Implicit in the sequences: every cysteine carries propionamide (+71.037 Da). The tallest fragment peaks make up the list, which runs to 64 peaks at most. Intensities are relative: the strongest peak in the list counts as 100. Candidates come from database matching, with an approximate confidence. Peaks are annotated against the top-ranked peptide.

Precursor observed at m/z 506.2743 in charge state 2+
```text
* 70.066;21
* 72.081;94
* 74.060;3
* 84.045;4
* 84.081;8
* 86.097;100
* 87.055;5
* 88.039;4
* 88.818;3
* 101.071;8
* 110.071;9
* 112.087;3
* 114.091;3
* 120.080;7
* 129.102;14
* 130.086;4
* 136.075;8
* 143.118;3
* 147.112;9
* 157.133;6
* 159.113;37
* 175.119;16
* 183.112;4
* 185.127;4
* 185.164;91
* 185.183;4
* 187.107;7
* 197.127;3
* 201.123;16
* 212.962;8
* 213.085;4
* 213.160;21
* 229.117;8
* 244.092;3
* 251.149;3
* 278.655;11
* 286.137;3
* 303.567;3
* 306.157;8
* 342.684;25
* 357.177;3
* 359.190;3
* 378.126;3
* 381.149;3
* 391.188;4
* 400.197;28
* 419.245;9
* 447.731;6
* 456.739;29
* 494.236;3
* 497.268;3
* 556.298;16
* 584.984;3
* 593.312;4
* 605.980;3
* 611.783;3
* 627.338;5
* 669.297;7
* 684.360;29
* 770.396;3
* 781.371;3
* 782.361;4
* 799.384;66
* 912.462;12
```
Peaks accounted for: [(175.12, "y1 +R"), (306.16, "y2 +M"), (419.25, "y3 +L"), (556.30, "y4 +H"), (278.66, "y4^2"), (627.34, "y5 +A"), (684.36, "y6 +G"), (342.68, "y6^2"), (799.38, "y7 +D"), (400.20, "y7^2"), (912.46, "y8 +L"), (456.74, "y8^2"), (213.16, "b2 +VL"), (781.37, "y7-18"), (782.36, "y7-17"), (391.19, "y7-18^2"), (447.73, "y8-18^2"), (185.16, "a2"), (497.27, "precursor-18^2"), (201.12, "internal LD-28"), (229.12, "internal LD"), (244.09, "internal DGA"), (251.15, "internal HL"), (286.14, "internal LDG"), (357.18, "internal LDGA"), (381.15, "internal DGAH"), (72.08, "imm. V"), (86.10, "imm. L/I"), (88.04, "imm. D"), (110.07, "imm. H"), (112.09, "imm. R-17")]
Proposed peptide: VLDGAHLMR
Estimated probability: 99%
Alternatives: none
Theoretical neutral mass: 1010.5331 Da; Cleavages seen: 8 of 8; From protein: gamma-butyrobetaine dioxygenase (BBOX1, F1N4U6); Position in protein: 10-18; Organism: Bos taurus; Precursor neutral mass: 1010.534 Da; Specificity: one end was not made by the enzyme

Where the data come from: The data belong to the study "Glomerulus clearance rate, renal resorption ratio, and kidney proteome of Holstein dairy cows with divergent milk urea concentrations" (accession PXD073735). Organism of origin: Bos taurus. Kidney cortex and medulla powder was lysed, separated by SDS-PAGE, and each lane cut into 10 slices for in-gel trypsin digestion. Peptides were run on EASY-nLC 1200 C18 nanoLC with a Q Exactive HF Orbitrap; slice data merged per animal. Recorded for this sample: strain: German Holstein; material: kidney cortex and medulla; medium: total mixed ration, 15% crude protein. The protease here was trypsin. Measured on Q Exactive HF.